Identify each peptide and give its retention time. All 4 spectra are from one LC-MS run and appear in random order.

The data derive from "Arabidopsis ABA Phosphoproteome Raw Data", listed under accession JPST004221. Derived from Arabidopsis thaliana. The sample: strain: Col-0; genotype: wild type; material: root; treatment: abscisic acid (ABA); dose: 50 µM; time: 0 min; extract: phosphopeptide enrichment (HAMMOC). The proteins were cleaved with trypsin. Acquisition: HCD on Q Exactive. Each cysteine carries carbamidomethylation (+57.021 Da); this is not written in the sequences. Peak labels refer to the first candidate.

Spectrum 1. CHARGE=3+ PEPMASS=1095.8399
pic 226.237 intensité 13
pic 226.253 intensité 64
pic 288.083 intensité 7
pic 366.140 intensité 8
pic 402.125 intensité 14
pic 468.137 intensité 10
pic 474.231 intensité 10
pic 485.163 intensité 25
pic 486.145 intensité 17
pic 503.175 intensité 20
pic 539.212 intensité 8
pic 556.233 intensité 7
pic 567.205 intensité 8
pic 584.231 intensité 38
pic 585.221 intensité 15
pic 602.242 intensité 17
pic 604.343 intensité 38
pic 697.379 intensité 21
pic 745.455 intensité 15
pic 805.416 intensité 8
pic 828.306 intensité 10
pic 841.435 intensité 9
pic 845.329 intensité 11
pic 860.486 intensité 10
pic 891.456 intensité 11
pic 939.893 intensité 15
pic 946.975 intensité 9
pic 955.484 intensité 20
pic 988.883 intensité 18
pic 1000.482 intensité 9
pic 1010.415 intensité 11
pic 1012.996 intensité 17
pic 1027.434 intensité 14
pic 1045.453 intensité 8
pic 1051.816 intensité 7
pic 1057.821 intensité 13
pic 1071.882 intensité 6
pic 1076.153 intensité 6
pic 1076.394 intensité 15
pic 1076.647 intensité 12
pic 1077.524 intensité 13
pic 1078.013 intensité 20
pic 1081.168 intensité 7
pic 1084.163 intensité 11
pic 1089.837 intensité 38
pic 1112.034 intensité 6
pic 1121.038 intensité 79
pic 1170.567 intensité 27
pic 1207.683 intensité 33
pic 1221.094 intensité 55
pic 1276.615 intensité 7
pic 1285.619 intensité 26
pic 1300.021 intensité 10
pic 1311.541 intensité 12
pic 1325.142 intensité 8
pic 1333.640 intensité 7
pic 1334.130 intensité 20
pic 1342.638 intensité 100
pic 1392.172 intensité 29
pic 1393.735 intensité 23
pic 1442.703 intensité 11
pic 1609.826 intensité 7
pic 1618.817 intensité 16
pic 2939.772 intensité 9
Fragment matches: 288.08 = b(3); 402.13 = b(4); 485.16 = b(5)-H2O; 486.15 = b(5)-NH3; 503.18 = b(5); 584.23 = b(6)-H2O; 585.22 = b(6)-NH3; 602.24 = b(6); 604.34 = y(10)^2+; 697.38 = y(12)^2+; 745.46 = y(6); 805.42 = y(14)^2+; 828.31 = b(8)-NH3; 845.33 = b(8); 860.49 = y(7); 891.46 = y(16)^2+; 946.98 = y(17)-NH3^2+; 955.48 = y(17)^2+; 1013.00 = y(18)^2+; 1027.43 = b(10)-H2O; 1045.45 = b(10); 1077.52 = y(19)^2+; 1089.84 = p-H2O^3+; 1112.03 = y(20)-H2O^2+; 1121.04 = y(20)^2+; 1170.57 = y(21)^2+; 1207.68 = y(10); 1221.09 = y(22)^2+; 1276.62 = y(23)-H2O^2+; 1285.62 = y(23)^2+; 1311.54 = b(25)-H2O^2+; 1333.64 = y(24)-H2O^2+; 1334.13 = y(24)-NH3^2+; 1342.64 = y(24)^2+; 1392.17 = y(25)^2+; 1393.74 = y(12); 1442.70 = y(26)^2+; 1609.83 = y(14)
Peptide: N(+0.98)GDNTVNETVSEDQTATDGEPLHDVETIKR (0.98)
Eluted at 73.7 min

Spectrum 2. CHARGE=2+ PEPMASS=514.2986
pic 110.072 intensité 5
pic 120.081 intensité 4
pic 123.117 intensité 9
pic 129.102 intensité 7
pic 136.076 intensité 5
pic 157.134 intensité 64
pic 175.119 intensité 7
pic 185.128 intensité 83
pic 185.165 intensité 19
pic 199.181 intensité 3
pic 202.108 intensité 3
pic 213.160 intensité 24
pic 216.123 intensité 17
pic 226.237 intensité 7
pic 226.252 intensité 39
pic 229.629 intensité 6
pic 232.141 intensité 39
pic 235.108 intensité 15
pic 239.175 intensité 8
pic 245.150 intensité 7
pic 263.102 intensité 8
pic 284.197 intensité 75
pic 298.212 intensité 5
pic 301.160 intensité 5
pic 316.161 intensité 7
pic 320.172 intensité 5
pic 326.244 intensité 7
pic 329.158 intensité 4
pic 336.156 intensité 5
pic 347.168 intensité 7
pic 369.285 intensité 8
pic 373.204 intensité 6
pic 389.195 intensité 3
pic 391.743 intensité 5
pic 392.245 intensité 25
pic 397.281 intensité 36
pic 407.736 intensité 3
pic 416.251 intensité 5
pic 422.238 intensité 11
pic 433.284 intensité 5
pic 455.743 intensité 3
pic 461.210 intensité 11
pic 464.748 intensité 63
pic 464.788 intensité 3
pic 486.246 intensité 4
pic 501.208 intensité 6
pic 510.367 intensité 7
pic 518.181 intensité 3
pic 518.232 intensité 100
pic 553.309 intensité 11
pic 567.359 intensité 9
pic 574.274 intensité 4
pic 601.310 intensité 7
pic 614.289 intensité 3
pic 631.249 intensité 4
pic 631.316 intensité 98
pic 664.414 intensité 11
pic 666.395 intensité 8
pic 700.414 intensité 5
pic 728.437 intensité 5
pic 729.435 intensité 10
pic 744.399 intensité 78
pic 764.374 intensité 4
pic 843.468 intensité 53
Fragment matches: 157.13 = a(2); 175.12 = y(1); 185.13 = b(2); 185.17 = int. IV-CO; 213.16 = int. IV; 232.14 = y(2); 284.20 = b(3); 316.16 = y(6)^2+; 326.24 = int. IVL; 329.16 = y(3)-H2O; 347.17 = y(3); 369.29 = a(4); 397.28 = b(4); 422.24 = y(8)^2+; 461.21 = y(4); 501.21 = y(5)-NH3; 510.37 = b(5); 518.23 = y(5); 614.29 = y(6)-NH3; 631.32 = y(6); 744.40 = y(7); 843.47 = y(8)
Peptide: AIVLIGNN(+0.98)GR (0.99)
Eluted at 57.7 min

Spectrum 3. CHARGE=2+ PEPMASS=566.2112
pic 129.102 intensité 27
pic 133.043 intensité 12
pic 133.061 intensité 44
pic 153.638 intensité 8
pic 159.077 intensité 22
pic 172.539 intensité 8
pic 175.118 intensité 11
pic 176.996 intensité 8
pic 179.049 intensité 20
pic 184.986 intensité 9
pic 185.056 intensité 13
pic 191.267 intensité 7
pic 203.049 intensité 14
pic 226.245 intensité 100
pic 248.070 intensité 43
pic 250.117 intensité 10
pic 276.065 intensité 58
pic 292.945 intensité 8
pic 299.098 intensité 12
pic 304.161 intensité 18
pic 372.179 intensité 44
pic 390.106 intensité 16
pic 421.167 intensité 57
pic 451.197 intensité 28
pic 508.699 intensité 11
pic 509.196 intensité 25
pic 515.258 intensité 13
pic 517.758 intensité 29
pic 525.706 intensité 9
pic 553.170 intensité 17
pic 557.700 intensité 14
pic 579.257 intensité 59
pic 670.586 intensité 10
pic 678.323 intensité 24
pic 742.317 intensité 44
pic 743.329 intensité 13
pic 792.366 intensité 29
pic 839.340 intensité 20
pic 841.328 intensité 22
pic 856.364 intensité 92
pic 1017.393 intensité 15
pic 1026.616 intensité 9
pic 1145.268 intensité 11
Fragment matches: 133.04 = immonium C(cam); 175.12 = y(1); 248.07 = a(2); 276.07 = b(2); 304.16 = y(2); 390.11 = b(3); 451.20 = y(3); 508.70 = y(7)^2+; 515.26 = y(4)-CH4SO; 553.17 = b(4); 557.70 = p-NH3^2+; 579.26 = y(4); 678.32 = y(5)-CH4SO; 742.32 = y(5); 792.37 = y(6)-CH4SO; 839.34 = y(6)-NH3; 856.36 = y(6)
Peptide: N(+0.98)CNYQM(+15.99)ER (0.99)
Eluted at 19.0 min

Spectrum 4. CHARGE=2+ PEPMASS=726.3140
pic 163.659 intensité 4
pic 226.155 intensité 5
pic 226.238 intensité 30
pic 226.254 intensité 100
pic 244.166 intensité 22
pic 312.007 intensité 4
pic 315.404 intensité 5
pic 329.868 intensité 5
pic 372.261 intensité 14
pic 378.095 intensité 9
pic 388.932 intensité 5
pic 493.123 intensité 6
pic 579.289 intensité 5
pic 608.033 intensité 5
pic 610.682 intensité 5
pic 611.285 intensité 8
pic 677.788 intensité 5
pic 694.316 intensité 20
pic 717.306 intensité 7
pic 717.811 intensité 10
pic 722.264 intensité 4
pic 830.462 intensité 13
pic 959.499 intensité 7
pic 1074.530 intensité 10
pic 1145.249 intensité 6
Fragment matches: 226.16 = y(2)-H2O; 244.17 = y(2); 372.26 = y(3); 378.10 = b(3); 493.12 = b(4); 579.29 = y(10)-CH4SO^2+; 611.29 = y(10)^2+; 694.32 = p-CH4SO^2+; 717.31 = p-H2O^2+; 717.81 = p-H2O^2+ isotope; 830.46 = y(7); 959.50 = y(8); 1074.53 = y(9)
Peptide: DDM(+15.99)DETEEVKPK (0.99)
Eluted at 21.4 min